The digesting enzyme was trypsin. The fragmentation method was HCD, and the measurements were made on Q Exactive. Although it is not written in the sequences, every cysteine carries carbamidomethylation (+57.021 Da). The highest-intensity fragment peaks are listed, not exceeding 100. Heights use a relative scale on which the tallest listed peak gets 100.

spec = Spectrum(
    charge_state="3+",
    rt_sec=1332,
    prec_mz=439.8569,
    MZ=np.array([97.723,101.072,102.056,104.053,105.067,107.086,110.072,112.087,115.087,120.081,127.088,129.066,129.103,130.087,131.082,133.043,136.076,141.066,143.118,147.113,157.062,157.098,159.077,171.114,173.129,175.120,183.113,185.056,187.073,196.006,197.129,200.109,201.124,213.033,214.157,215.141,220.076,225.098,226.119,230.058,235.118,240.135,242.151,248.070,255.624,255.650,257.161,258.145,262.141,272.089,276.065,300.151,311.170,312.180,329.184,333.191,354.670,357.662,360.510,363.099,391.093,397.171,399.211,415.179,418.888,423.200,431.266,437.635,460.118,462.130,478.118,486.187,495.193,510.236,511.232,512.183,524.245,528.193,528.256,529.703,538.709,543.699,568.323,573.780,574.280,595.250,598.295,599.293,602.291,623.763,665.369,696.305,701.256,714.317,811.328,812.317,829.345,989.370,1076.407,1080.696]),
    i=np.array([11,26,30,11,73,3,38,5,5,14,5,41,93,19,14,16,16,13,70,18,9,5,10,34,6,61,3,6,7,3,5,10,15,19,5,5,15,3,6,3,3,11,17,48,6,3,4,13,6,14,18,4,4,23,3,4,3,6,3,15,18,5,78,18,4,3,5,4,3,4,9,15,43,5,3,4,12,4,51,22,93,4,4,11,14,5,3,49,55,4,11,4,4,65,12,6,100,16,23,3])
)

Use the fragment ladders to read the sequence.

With m/z 439.8569 and charge 3+, the precursor has a neutral mass of 1316.549 Da.

With water plus a proton (19.018) as the starting point, the y ladder from the C-terminus reads:
y1 175.120: +156.102 = R
y2 312.180: +137.060 = H
y3 399.211: +87.031 = S
y4 528.256: +129.045 = E
y5 599.293: +71.037 = A
y6 714.317: +115.024 = D
y7 829.345: +115.028 = D
y8 989.370: +160.025 = C(+57.02)
y9 1076.407: +87.037 = S
Step from the final y ion to the whole peptide (MH+): 241.15 = a gap that could be L/I + Q

The b series goes from the N-terminus, and its starting value is a proton (1.007):
b ion 129.066: +128.059 = a gap that could be Q, or A + G
b ion 242.151: +113.085 = L/I
b ion 329.184: +87.033 = S

Result: (128.059 Da)LSCDDAESHR, incomplete where a mass is shown. L stands for leucine or isoleucine, which have the same mass.

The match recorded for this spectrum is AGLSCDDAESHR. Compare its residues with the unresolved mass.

128.059: AG, 128.059 by calculation
The peptide's calculated mass is 1316.542 Da.

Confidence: 99%
Peaks accounted for:
y7: 829.345
y9++: 538.709
y3: 399.211
int(GL-CO): 143.118
y6: 714.317
y1: 175.120
y4: 528.256
y5: 599.293
int(SC): 248.070
y8++: 495.193
b2: 129.066
imm H: 110.072
int(GL): 171.114
imm E: 102.056
a2: 101.072
y2: 312.180
y9: 1076.407
y9-H2O++: 529.703
y7++: 415.179
int(CDD): 391.093
int(CD): 276.065
b3: 242.151
imm C(cam): 133.043
y8: 989.370
int(SCD): 363.099
int(SC-CO): 220.076
int(LS): 201.124
y8-H2O++: 486.187
int(GLS): 258.145
y7-H2O: 811.328
int(GLS-H2O): 240.135
int(DA-CO): 159.077
y3++: 200.109
int(DA): 187.073
int(LS-CO): 173.129
y7-NH3: 812.317
y4-H2O++: 255.624
y6++: 357.662
y10++: 595.250
a3: 214.157
imm R-NH3: 112.087
y10+++: 397.171
y5++: 300.151
y11++: 623.763
b4-H2O: 311.170
int(CDDA): 462.130
y6-H2O: 696.305
b7-H2O: 701.256
y4-NH3: 511.232
int(LS-H2O): 183.113
int(SH): 225.098
int(SC-H2O): 230.058
b4: 329.184